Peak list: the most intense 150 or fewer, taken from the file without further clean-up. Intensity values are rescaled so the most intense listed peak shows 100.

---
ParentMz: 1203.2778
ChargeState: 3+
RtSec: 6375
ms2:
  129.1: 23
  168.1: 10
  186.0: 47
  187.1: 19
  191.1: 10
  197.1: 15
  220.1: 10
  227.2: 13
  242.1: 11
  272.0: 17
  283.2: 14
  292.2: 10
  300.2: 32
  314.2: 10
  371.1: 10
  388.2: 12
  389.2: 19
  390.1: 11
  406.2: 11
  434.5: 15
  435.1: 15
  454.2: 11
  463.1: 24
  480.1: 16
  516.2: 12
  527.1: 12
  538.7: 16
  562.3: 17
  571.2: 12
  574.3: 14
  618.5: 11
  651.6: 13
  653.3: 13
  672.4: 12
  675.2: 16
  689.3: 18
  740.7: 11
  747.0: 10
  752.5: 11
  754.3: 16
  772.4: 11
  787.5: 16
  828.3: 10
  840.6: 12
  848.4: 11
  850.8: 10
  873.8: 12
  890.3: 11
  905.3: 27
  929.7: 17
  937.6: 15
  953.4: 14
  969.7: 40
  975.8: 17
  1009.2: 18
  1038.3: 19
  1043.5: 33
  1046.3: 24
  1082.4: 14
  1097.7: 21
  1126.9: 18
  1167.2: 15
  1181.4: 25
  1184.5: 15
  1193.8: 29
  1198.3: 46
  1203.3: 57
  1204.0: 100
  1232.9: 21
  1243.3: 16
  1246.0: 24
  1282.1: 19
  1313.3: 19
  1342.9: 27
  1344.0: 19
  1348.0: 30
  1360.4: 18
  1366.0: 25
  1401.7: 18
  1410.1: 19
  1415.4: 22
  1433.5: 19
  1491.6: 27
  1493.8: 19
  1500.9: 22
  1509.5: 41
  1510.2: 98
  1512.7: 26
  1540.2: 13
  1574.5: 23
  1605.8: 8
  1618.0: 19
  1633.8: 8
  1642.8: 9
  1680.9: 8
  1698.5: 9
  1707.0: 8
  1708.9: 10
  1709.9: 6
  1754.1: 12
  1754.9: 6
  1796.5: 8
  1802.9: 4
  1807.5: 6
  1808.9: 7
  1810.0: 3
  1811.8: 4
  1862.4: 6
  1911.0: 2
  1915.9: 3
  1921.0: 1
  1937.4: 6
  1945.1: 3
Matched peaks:
389.2 y3
618.5 y5
675.2 y6
905.3 y8
1921.0 y16
1509.5 y26^2
186.0 b2
300.2 b3
463.1 b4
787.5 b7
969.7 b17^2
1043.5 b18^2
129.1 y1-18
371.1 y3-18
168.1 b2-18
574.3 b5-17
435.1 a4
Top candidate: NANYKPVLVTEITDELHFYIQDVETGTQLEK
Chance of being right: 0.90
Mods: none | Elemental formula: C162H251N39O54 | Theoretical neutral mass: 3606.8094 Da | Precursor error: +0.6 ppm | Explained intensity: 19%

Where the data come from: The biological source of the sample is Xenopus laevis. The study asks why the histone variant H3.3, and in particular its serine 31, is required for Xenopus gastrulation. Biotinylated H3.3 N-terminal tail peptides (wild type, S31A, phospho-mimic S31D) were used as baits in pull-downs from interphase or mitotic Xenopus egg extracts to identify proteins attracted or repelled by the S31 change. Sample details: material: egg extract; extract: biotinylated H3.3 N-terminal tail peptide pull-down, streptavidin beads. The digesting enzyme was trypsin. MS instrument: Orbitrap Fusion | fragmentation: HCD. Fragment tolerance: 0.5 m/z.